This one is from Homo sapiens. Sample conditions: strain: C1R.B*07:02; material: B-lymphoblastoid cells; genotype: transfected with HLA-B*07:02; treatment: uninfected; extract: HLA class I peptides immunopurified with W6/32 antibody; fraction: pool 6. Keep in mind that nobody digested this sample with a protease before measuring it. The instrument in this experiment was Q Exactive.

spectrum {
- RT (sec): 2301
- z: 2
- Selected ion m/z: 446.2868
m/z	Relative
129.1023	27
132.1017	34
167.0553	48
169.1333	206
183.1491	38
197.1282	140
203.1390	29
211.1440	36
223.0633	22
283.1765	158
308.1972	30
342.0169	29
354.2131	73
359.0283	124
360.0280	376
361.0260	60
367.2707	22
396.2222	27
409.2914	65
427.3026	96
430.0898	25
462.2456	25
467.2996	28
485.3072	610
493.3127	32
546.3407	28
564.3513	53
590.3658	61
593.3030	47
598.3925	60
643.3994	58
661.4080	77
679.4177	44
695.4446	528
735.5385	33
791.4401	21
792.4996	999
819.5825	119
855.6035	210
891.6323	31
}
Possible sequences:
1. VPPLPGKAL (almost certain)
PTMs: none; Chemical formula: C43H74N10O10; Monoisotopic mass: 890.5589 Da; Error: +0.1 ppm; Backbone bonds with an ion: 6 of 8; Protein match: Sorting nexin-12 (SNX12, Q9UMY4); Location: 90-98; Organism: Homo sapiens; Precursor neutral mass: 890.559 Da
Assigned peaks:
- y1, 132.1017
- y2, 203.1390
- y5, 485.3072
- y6, 598.3925
- y7, 695.4446
- y8, 792.4996
- b2, 197.1282
- a2, 169.1333
- internal PL-CO, 183.1491
- internal PL, 211.1440
- internal PGK, 283.1765
- internal PPL, 308.1972
- internal PGKA, 354.2131
- internal PLPGK, 493.3127
- internal PLPGKA, 564.3513
- internal PPLPGK, 590.3658